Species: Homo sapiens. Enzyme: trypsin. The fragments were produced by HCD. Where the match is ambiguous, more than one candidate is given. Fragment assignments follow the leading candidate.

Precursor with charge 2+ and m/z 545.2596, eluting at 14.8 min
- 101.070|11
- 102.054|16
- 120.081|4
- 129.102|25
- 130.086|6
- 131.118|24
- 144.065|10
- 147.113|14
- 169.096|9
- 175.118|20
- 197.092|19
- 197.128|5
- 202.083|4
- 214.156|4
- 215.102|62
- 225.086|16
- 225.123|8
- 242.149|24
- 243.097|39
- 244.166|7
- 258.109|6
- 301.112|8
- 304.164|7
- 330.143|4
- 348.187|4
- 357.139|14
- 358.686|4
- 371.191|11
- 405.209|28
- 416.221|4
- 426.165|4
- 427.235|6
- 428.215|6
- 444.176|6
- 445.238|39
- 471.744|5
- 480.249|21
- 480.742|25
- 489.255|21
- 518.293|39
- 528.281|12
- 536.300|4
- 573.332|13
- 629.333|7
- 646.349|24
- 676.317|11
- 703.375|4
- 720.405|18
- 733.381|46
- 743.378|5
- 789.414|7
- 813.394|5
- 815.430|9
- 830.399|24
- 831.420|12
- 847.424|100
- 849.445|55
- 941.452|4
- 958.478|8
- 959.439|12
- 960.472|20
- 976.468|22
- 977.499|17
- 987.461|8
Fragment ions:
m/z 101.070: Imm-Q
m/z 102.054: Imm-E
m/z 175.118: y1
m/z 202.083: internal NS
m/z 214.156: internal QL-CO
m/z 215.102: a2
m/z 225.086: b2-H2O
m/z 242.149: internal QL
m/z 243.097: b2
m/z 304.164: y2
m/z 330.143: internal NSQ
m/z 357.139: b3
m/z 358.686: y6-NH3^2
m/z 405.209: y3
m/z 426.165: b4-H2O
m/z 444.176: b4
m/z 518.293: y4
m/z 646.349: y5
m/z 733.381: y6
m/z 830.399: y7-NH3
m/z 847.424: y7
m/z 959.439: y8-NH3
m/z 976.468: y8
Possible identities:
- (ac)-AENSQLTER 99%
Modifications: acetylation on the N-terminus
Elemental formula: C43H72N14O19
Theoretical neutral mass: 1088.5098 Da
Mass error: -4.7 ppm
Protein match: Ribosome-binding protein 1 (RRBP1, Q9P2E9)
Species: Homo sapiens
Neutral mass: 1088.505 Da